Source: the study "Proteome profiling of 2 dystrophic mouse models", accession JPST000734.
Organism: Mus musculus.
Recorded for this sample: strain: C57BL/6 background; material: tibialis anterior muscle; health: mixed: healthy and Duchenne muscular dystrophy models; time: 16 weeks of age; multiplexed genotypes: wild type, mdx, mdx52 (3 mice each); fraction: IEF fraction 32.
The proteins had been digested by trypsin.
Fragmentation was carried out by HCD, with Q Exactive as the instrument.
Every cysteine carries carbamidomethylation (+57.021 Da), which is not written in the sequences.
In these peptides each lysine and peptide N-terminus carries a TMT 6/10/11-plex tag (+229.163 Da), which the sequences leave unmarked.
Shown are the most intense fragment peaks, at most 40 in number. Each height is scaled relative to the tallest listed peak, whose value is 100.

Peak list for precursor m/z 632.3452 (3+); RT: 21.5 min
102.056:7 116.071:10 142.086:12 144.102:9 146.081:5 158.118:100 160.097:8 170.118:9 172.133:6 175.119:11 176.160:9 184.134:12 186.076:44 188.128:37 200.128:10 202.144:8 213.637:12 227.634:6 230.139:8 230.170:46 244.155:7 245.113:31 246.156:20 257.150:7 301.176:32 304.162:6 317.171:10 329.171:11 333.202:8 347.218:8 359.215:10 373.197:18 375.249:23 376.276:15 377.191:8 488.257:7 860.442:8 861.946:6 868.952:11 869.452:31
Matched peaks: y1 +K at 376.276, b1 +E at 359.215, b2 +E at 488.257, y2-H2O²⁺ at 244.155, E immonium at 102.056, cleaved tag at 230.170
Plausible peptides: {"EEAEEKSEEK": "probable, 90%"}
Modifications: only the fixed ones; Share of listed intensity explained: 14%; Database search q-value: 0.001; From protein: Ran-specific GTPase-activating protein (Ranbp1, P34022); Residues: 193-202; Taxon: Mus musculus; Neutral mass: 1894.014 Da; Residues the ladder does not order: A3-E9